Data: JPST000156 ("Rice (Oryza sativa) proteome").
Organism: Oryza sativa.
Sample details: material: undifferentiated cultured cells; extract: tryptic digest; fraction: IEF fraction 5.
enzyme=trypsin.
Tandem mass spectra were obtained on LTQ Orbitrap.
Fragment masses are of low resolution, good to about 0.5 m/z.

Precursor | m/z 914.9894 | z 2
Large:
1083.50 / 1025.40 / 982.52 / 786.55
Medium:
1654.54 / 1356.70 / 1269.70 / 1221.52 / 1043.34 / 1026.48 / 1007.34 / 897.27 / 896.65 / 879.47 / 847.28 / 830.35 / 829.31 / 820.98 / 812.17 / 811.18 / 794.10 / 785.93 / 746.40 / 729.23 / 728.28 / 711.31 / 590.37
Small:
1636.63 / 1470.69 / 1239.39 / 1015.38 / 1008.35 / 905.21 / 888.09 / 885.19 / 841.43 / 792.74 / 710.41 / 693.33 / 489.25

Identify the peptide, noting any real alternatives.
TSGLNSWTPVPVTNTVR [99%]

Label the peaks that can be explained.
489.25 is y4, 590.37 is y5 +T, 786.55 is y7 +PV, 982.52 is y9 +PV, 1083.50 is y10 +T, 1269.70 is y11 +W, 1356.70 is y12 +S, 1470.69 is y13 +N, 792.74 is y14++ +L, 820.98 is y15++ +G, 746.40 is b7, 847.28 is b8 +T, 1043.34 is b10 +PV, 728.28 is b7-H2O, 829.31 is b8-H2O, 1025.40 is b10-H2O, 1221.52 is b12-H2O, 1636.63 is b16-H2O, 1015.38 is a10

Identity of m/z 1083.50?
Ion: y10. m/z: 1083.50. Corresponds to the last 10 residues (TPVPVTNTVR), charge 1+.

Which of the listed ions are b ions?
b7, b8 and b10.

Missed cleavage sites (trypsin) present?
There are none.